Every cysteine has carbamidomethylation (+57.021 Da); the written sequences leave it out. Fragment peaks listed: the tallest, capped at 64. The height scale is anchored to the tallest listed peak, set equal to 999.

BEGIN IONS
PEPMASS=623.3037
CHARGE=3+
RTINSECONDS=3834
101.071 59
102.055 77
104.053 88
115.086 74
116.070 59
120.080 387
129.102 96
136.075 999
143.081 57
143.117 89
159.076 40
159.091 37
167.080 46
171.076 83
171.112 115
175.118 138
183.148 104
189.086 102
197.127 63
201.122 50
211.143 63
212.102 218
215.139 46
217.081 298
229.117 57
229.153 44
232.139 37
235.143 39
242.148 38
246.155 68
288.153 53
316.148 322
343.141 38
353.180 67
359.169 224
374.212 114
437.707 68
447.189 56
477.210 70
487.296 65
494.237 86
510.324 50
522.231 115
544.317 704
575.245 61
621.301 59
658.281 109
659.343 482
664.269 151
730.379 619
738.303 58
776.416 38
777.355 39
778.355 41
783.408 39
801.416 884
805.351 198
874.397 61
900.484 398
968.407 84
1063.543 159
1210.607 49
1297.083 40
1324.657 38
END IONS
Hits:
  TDVMPNFYVAADGLQAR (99%)
Mass error: -2.2 ppm
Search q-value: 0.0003
Source protein: beta-N-acetylhexosaminidase (LOC116300351, A0A6P8IF06)
Residues: 140-156
Residues the ladder does not order: T1-D2
Fragment assignments:
mz,ion
175.118,y1+
246.155,y2+
374.212,y3+
487.296,y4+
544.317,y5+
659.343,y6+
730.379,y7+
801.416,y8+
900.484,y9+
1063.543,y10+
1210.607,y11+
1324.657,y12+
217.081,b2+
316.148,b3+
447.189,b4+
658.281,b6+
805.351,b7+
968.407,b8+
783.408,y8-H2O+
189.086,a2+
288.153,a3+
777.355,a7+
115.086,internal-AA-CO
143.081,internal-AA
143.117,internal-VA-CO
171.112,internal-VA
212.102,internal-PN
242.148,internal-LQ
343.141,internal-MPN
359.169,internal-PNF
522.231,internal-PNFY
621.301,internal-PNFYV
101.071,Q immonium
104.053,M immonium
120.080,F immonium
136.075,Y immonium

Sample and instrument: The sample comes from Actinia fragacea. The digest was prepared with trypsin. Spectra were acquired on Q Exactive HF.